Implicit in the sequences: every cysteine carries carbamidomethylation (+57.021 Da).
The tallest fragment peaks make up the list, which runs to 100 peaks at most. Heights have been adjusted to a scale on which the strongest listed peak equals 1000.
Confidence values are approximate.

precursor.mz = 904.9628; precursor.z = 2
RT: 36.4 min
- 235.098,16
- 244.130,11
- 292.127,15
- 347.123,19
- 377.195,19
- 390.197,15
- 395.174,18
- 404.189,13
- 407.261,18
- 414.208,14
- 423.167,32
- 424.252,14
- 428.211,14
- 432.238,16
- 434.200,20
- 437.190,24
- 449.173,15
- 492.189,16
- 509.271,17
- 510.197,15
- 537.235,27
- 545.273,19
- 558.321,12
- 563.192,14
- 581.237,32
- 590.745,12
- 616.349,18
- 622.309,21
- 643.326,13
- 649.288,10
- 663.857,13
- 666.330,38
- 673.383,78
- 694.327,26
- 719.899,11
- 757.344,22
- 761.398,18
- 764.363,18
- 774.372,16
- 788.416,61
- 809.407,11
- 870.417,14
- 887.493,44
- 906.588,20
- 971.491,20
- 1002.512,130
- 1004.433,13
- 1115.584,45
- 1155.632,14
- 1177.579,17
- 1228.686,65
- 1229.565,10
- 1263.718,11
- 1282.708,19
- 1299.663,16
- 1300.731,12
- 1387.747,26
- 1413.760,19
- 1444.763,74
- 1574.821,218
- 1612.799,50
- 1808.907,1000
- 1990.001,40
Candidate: YAMGSALLDVDSPDKVK
Match confidence: 0.99
Modified residues: none | Chemical formula: C79H129N19O27S | Matched intensity: 68% | Bonds covered: 9 of 16 | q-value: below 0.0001 | Organism: Flavobacterium johnsoniae | Neutral mass: 1807.911 Da
Ions assigned: 395.17: a4; 423.17: b4; 492.19: b5-H2O; 510.20: b5; 581.24: b6; 666.33: a7; 673.38: y6; 694.33: b7; 788.42: y7; 887.49: y8; 1002.51: y9; 1115.58: y10; 1228.69: y11; 1282.71: y12-NH3; 1574.82: y15; 1808.91: prec

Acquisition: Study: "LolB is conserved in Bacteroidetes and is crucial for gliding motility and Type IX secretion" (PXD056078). Organism: Flavobacterium johnsoniae. The peptides result from digestion with trypsin. The instrument was timsTOF Pro.